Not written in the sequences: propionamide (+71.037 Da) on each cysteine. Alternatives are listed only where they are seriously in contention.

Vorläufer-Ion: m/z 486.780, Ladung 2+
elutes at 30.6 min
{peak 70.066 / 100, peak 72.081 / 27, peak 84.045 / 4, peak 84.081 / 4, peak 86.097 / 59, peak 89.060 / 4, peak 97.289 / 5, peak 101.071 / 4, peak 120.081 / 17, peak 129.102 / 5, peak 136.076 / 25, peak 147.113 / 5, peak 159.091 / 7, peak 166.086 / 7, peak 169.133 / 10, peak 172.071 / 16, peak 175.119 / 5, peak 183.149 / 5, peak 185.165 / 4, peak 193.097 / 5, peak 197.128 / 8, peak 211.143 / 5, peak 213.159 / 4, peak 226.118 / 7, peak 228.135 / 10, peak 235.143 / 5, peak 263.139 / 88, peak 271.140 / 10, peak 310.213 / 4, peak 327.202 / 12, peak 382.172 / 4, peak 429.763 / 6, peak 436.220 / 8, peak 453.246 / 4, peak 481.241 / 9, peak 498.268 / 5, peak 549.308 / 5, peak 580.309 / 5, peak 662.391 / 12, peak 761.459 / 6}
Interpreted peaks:
m/z 166.086: y1
m/z 263.139: y2
m/z 172.071: b2
m/z 271.140: b3
m/z 498.268: b5
m/z 382.172: b4-NH3
m/z 481.241: b5-NH3
m/z 580.309: b6-NH3
m/z 183.149: int. IP-CO
m/z 185.165: int. VI-CO
m/z 211.143: int. IP
m/z 213.159: int. VI
m/z 228.135: int. VQ
m/z 310.213: int. VIP
m/z 327.202: int. VQV
m/z 70.066: imm. P
m/z 72.081: imm. V
m/z 84.045: imm. Q-NH3
m/z 86.097: imm. L/I
m/z 101.071: imm. Q
m/z 120.081: imm. F
Plausible peptides:
#1 GNVQVVIPF (0.98)
Mods: none
Intensity explained: 75%
Cleavages seen: 5 of 8
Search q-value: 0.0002
Protein: Ubiquitin-like modifier-activating enzyme 1 (UBA1, P22314)
Specificity: one end was not made by the enzyme
Stretches of unproven order: G1-N2, Q4-V5, V6-I7

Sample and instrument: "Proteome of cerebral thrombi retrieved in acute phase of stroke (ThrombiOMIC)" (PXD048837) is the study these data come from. Sample organism: Homo sapiens. Recorded for this sample: material: cerebral thrombus; clinical group: acute ischemic stroke with large vessel occlusion; treatment: mechanical thrombectomy; extract: gel portion 130-40 kDa, in-gel tryptic digest. Protease used: trypsin. Instrument and fragmentation method: Q Exactive, HCD.